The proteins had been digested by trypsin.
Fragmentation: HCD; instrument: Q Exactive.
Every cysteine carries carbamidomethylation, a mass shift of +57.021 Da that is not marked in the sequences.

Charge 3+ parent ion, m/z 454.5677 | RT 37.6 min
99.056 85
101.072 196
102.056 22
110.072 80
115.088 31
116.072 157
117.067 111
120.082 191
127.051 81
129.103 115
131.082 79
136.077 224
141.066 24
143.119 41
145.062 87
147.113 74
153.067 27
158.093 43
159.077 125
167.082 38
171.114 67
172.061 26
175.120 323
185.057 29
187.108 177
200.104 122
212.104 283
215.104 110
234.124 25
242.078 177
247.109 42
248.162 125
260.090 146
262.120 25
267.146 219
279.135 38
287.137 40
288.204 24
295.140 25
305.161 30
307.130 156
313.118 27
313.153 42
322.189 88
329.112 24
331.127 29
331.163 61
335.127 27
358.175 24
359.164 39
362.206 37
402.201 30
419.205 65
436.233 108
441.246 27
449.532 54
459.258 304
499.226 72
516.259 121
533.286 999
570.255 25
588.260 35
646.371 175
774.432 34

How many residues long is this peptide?
Peptide length = 13 residues.

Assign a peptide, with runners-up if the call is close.
GSDVASAQLPNFR
Confidence: high, 99%

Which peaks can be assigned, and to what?
101.072 imm Q, 117.067 a2, 120.082 imm F, 127.051 b2-H2O, 131.082 internal AS-CO, 141.066 internal AS-H2O, 143.119 internal VA-CO, 145.062 b2, 158.093 y1-NH3, 159.077 internal AS, 171.114 internal VA, 175.120 y1, 187.108 internal DV-CO, 200.104 internal AQ, 212.104 internal PN, 215.104 internal DV, 234.124 internal NF-CO, 242.078 b3-H2O, 260.090 b3, 262.120 internal NF, 267.146 y4++, 287.137 internal SAQ, 305.161 y2-NH3, 322.189 y2, 358.175 internal ASAQ, 419.205 y3-NH3, 436.233 y3, 516.259 y4-NH3, 533.286 y4, 570.255 b7-H2O, 588.260 b7, 646.371 y5, 774.432 y6

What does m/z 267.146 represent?
m/z 267.146 is assigned as y4++, that is, the last 4 residues (PNFR), charge 2+.

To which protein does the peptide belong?
28S rRNA (uridine-N(3))-methyltransferase (SPOUT1, Q5T280), residues 293 to 305.

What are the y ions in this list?
y1, y2, y3, y4, y5 and y6.

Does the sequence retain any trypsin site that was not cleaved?
The peptide contains none.